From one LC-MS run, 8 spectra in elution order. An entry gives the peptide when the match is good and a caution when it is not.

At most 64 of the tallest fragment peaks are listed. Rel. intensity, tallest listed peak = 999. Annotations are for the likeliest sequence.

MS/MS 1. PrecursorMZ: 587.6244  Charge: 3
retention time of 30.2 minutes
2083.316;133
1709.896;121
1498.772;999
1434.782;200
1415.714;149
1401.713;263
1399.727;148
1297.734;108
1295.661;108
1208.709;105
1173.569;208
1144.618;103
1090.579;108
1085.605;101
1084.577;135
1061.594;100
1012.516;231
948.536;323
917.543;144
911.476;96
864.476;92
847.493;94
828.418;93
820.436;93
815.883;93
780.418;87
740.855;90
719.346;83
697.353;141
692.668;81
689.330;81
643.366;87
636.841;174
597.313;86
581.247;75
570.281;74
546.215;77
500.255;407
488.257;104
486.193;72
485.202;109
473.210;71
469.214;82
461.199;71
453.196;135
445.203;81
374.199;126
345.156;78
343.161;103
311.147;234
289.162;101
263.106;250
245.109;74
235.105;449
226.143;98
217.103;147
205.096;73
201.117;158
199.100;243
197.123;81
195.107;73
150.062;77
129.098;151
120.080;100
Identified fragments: 780.418: y6, 911.476: y7 +M, 1012.516: y8 +T, 636.841: y10^2 +FL, 1401.713: y11 +E, 1498.772: y12 +P, 500.255: y12^3, 263.106: b2 +DF, 1061.594: y9-CH4SO, 1434.782: y12-CH4SO, 235.105: a2, 719.346: int. PEFLTM, 120.080: Imm-F
Best match: DFPEFLTMMARKM[+15.9949]K (confidence 60%) / DFPEFLTMM[+15.9949]ARKMK (confidence 30%)
Localization is not certain.
Protein match: Calmodulin-1 (CALM1, P0DP23)

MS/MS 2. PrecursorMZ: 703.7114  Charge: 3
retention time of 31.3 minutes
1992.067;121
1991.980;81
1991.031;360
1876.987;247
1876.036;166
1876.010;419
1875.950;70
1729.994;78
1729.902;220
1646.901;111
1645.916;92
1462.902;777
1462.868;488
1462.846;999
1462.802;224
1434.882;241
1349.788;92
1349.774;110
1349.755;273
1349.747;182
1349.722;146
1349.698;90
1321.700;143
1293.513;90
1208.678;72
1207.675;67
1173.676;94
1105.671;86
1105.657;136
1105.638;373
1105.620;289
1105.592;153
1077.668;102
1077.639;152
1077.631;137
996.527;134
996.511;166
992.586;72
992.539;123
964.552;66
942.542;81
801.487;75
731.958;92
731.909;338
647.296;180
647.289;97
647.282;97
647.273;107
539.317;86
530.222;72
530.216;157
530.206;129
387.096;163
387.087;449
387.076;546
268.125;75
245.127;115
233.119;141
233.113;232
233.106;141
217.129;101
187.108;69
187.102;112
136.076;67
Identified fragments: 233.113: y2 +DV, 647.289: y6, 992.539: b7, 1105.638: b8 +L, 1349.755: b10 +PF, 1462.846: b11 +L, 731.909: b11^2, 1646.901: b13 +PS, 1876.987: b15 +TE, 1992.067: b16 +D, 996.527: b16^2, 1729.994: b14-H2O, 964.552: a7, 1077.639: a8, 530.206: int. PSTED, 136.076: Imm-Y
Best match: LFRKFHYLPFLPSTEDV (confidence 90%)
Modifications: none; Intensity explained: 30%; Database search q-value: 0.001; Protein match: HLA class II histocompatibility antigen, DR alpha chain (HLA-DRA, P01903); Residues the ladder does not order: L1-Y7, P9-F10, P12-S13, T14-E15

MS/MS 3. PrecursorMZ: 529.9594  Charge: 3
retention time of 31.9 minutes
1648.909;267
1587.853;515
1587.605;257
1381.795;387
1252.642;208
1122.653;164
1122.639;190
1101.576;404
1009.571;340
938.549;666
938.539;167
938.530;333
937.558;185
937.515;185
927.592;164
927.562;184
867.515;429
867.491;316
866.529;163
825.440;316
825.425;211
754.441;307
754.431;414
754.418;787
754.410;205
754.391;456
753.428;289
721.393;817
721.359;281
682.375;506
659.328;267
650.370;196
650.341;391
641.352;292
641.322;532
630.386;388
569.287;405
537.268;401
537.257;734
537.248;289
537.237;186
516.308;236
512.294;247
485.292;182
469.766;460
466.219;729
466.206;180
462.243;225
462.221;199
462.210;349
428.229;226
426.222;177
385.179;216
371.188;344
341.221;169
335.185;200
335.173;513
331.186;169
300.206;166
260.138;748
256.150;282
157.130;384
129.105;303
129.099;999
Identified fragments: 335.173: y3 +KMG, 466.219: y4 +M, 537.248: y5 +A, 650.341: y6 +L, 721.359: y7 +A, 641.322: b7, 754.410: b8 +L, 867.491: b9 +I, 938.530: b10 +A, 469.766: b10^2, 1122.653: b12 +LA, 1381.795: b14 +MK, 682.375: b14-H2O^2, 1587.853: p, 371.188: int. EGAL, 462.221: int. AMKM, 569.287: int. PTEGAL
Best match: GKPTEGALIALAMKMG (confidence 99%)
Modifications: none; Intensity explained: 30%; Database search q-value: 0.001; Protein match: Calcium-transporting ATPase type 2C member 1 (ATP2C1, P98194); Residues the ladder does not order: G1-A7, M15-G16

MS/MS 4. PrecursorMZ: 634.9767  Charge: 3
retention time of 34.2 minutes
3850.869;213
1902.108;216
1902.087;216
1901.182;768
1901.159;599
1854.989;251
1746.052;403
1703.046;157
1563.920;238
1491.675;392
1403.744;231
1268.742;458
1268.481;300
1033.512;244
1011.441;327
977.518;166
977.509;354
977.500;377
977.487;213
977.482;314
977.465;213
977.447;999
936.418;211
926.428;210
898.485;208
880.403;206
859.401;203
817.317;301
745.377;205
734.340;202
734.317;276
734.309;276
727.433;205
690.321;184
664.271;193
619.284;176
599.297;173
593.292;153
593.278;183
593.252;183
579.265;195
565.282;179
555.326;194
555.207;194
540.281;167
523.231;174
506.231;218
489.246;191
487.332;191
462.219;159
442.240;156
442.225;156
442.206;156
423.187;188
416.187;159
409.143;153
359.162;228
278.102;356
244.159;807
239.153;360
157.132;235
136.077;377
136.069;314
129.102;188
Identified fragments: 244.159: y2 +PK, 506.231: y4 +M[+15.9949]D, 880.403: y7 +NFI, 977.482: y8 +P, 489.246: y8^2, 599.297: y10^2 +GY, 462.219: b4, 593.278: b5 +M, 926.428: b8 +IGY, 129.102: y1-H2O, 442.225: y4-CH4SO, 745.377: b7-H2O, 157.132: a2, 565.282: a5, 136.077: Imm-Y
Best match: AIYNMIGYPNFIM[+15.9949]DPK (confidence 90%)
Modifications: oxidation on M13; Intensity explained: 22%; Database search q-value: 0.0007; Protein match: Endothelin-converting enzyme 1 (ECE1, P42892); Residues the ladder does not order: A1-N4, G7-Y8, N10-I12, M13-D14, P15-K16

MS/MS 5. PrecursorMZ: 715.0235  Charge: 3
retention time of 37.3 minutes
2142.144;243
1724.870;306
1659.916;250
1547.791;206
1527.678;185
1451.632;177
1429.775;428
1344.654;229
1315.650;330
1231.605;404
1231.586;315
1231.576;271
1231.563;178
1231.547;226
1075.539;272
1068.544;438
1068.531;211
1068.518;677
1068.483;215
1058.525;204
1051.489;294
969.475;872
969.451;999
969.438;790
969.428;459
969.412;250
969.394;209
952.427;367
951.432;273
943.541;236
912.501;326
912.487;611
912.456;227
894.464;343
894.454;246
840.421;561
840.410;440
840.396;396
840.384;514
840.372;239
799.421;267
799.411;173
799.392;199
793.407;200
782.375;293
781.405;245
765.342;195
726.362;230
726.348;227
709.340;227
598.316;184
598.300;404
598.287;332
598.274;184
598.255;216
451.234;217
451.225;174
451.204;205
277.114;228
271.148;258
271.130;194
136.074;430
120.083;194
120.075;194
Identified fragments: 451.234: y3 +REF, 598.300: y4 +F, 726.362: y5 +Q, 840.396: y6 +N, 969.438: y7 +E, 1068.518: y8 +V, 1231.576: y9 +Y, 1344.654: y10 +L, 799.392: b7, 912.487: b8 +L, 1075.539: b9 +Y, 709.340: b12^2 +VEN, 277.114: y2-H2O, 951.432: y7-H2O, 952.427: y7-NH3, 1051.489: y8-NH3, 120.075: b2-H2O^2, 598.255: b5-NH3, 782.375: b7-NH3, 894.464: b8-H2O, 1058.525: b9-NH3, 120.083: Imm-F, 136.074: Imm-Y
Best match: QKDENLALYVENQFREF (confidence 99%)
Modifications: none; Intensity explained: 38%; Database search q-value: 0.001; Protein match: Transferrin receptor protein 1 (TFRC, P02786); Residues the ladder does not order: Q1-A7, R15-F17

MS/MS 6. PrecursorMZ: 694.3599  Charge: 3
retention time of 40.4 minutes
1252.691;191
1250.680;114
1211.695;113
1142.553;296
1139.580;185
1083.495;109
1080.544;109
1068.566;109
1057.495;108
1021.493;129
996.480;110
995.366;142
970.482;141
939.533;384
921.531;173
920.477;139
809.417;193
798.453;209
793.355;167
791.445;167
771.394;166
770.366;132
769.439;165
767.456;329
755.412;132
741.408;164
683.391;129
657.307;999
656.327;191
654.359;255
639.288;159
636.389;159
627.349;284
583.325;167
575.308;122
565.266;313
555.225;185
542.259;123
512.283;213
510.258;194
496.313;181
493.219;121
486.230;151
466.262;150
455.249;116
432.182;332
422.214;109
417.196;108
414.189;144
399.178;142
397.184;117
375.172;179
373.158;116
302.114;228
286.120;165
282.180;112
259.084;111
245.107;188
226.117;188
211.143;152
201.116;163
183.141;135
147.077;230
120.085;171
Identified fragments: 147.077: y1 +Q, 375.172: y3 +PM, 432.182: y4 +G, 657.307: y6 +PQ, 770.366: y7 +L, 1142.553: y11, 496.313: b5, 627.349: b6 +M, 755.412: b7 +Q, 939.533: b9 +AL, 809.417: b8-NH3, 921.531: b9-H2O, 282.180: int. ALP, 286.120: int. GPM, 302.114: int. PM[+15.9949]G, 373.158: int. PM[+15.9949]GA, 583.325: int. PLLMQ, 654.359: int. PLLMQA
Best match: ATPLLMQALPM[+15.9949]GALPQGPMQ (confidence 90%)
Modifications: oxidation on M11; Intensity explained: 39%; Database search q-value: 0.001; Protein match: HLA class II histocompatibility antigen gamma chain (CD74, P04233); Residues the ladder does not order: A1-L5, A8-L9, P10-A13, P15-Q16, P18-M19

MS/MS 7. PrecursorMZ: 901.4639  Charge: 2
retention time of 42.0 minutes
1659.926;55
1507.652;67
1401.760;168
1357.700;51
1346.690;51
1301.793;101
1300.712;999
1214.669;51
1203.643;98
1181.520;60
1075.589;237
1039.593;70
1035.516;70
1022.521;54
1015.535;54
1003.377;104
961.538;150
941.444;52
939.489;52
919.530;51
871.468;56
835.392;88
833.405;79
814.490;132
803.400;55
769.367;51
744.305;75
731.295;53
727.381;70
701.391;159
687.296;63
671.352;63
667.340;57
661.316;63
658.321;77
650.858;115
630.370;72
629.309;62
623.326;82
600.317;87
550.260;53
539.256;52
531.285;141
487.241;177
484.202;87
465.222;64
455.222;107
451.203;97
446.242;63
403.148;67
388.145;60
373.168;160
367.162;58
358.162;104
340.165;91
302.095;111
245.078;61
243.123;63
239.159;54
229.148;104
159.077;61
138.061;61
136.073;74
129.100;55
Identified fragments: 531.285: y5, 630.370: y6 +V, 701.391: y7 +A, 814.490: y8 +L, 961.538: y9 +F, 1075.589: y10 +N, 1203.643: y11 +Q, 1300.712: y12 +P, 650.858: y12^2, 1401.760: y13 +T, 302.095: b3 +GED, 484.202: b5-H2O, 159.077: a2, 245.078: int. ED, 340.165: int. PQN, 446.242: int. NFLA, 600.317: int. PQNFL, 671.352: int. PQNFLA
Best match: GEDVTPQNFLAVLRGDA (confidence 99%)
Modifications: none; Intensity explained: 47%; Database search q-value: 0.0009; Protein match: Legumain (LGMN, Q99538); Residues the ladder does not order: G1-D3, L13-A17

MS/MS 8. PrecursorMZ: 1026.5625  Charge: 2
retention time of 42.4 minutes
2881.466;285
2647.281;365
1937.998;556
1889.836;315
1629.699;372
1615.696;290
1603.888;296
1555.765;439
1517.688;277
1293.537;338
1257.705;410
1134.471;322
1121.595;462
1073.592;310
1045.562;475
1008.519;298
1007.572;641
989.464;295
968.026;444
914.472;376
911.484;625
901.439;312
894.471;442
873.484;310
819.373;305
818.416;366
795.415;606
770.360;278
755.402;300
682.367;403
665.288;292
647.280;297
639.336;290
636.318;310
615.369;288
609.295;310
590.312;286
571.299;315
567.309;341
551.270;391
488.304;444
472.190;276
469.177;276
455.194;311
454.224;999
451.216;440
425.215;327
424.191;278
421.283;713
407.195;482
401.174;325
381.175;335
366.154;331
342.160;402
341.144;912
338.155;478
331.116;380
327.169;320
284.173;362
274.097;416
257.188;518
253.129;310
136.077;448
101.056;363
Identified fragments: 488.304: y4, 818.416: y7 +NES, 1045.562: y9 +NL, 1257.705: y11 +LV, 795.415: b7, 1007.572: b9 +LV, 1121.595: b10 +N, 911.484: b16^2, 968.026: b17^2 +L, 914.472: y8-NH3, 665.288: b6-NH3, 341.144: int. PEN, 455.194: int. PMPE, 472.190: int. MPEN
Best match: IPMPENLLVNLNESKELV (confidence 90%)
Modifications: none; Intensity explained: 26%; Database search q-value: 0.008; Protein match: Protein transport protein Sec24A (SEC24A, O95486); Residues the ladder does not order: I1-L7, L8-V9, N12-S14, K15-E16

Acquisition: The sample was sourced from Homo sapiens. Peptides analyzed as is, no protease digest. Tandem mass spectra were obtained on TripleTOF 5600.